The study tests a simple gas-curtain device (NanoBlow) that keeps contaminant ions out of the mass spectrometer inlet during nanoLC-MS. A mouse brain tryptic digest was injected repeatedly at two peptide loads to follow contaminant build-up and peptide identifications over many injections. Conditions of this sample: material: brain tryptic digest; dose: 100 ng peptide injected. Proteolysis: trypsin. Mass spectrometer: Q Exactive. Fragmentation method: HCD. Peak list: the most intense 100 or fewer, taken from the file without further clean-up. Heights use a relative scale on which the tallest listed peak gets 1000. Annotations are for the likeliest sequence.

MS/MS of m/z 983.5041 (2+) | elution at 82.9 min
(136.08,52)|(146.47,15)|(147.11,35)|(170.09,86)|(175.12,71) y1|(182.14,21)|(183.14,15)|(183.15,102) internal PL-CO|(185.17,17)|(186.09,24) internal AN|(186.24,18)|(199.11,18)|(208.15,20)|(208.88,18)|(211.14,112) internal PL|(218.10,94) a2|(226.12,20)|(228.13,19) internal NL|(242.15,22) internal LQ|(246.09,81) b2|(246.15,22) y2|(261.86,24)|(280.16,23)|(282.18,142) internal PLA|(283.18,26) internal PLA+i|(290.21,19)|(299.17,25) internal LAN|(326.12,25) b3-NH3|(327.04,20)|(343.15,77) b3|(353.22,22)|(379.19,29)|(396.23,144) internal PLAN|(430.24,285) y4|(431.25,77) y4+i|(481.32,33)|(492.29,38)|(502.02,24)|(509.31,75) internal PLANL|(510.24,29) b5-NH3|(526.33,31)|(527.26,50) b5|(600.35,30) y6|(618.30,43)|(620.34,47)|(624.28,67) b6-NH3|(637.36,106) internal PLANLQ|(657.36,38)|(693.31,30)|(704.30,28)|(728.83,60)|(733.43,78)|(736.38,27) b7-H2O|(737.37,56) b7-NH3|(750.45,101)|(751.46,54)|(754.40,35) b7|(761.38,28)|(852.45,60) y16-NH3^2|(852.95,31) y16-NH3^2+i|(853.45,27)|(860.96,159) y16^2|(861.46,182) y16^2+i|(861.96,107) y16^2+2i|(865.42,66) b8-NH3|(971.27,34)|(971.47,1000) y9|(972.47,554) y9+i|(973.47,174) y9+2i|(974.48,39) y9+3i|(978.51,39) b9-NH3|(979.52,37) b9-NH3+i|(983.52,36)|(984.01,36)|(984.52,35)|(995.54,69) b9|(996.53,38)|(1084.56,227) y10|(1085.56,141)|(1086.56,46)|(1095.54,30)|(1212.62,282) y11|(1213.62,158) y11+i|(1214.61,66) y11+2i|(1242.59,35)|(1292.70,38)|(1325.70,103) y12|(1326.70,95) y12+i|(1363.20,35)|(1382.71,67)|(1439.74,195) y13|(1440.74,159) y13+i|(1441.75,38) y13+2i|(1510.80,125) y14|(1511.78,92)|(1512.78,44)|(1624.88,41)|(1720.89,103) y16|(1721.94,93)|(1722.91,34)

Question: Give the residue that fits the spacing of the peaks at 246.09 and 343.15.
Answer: The match is proline (P): gap 97.06, residue mass 97.05.

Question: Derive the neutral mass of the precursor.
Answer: 1964.994 Da, found by subtracting 1.00728 from the m/z and multiplying the difference by 2.

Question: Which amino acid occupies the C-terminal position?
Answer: Arginine, i.e. R.

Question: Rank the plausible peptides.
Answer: {"NMPLANLQIPNC(cam)GLPSAR": "confident, 99%"}

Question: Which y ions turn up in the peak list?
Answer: y1, y2, y4, y6, y9, y10, y11, y12, y13, y14 and y16.

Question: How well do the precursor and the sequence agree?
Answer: From the calculated m/z, 983.5035, an error of +0.6 ppm follows.

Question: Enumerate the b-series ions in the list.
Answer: b2, b3, b5, b7 and b9.

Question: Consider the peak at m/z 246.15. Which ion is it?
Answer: Peak at m/z 246.15, assigned y2: the last 2 residues (AR), charge 1+.